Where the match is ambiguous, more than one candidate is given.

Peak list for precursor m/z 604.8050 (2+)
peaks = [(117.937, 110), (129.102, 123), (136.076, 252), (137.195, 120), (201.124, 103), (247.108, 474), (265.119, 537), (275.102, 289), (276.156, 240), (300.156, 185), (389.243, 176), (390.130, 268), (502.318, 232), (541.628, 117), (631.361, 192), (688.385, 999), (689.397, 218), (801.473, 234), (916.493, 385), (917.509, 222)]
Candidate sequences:
- EYDLGEILEK 0.99
Elemental formula: C54H85N11O20; Theoretical neutral mass: 1207.5972 Da; Intensity explained: 75%; Cleavages seen: 7 of 9; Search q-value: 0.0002; Source protein: ATPase (CPZ25_004460, A0A4V1GLQ5); Location: 101-110; Neutral mass: 1207.595 Da; Residues whose order the peaks leave open: E1-Y2, E9-K10
Identified fragments:
276.156 y2+ +EK
389.243 y3+ +L
502.318 y4+ +I
631.361 y5+ +E
688.385 y6+ +G
801.473 y7+ +L
916.493 y8+ +D
129.102 y1-H2O+
275.102 b2-H2O+
390.130 b3-H2O+
265.119 a2+
300.156 LGE internal
136.076 Y immonium

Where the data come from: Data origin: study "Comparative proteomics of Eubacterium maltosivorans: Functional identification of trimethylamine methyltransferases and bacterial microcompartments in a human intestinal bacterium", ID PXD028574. The origin of the sample is Eubacterium maltosivorans. The protein sample was treated with trypsin for digestion. Setup: Orbitrap Exploris 480, HCD.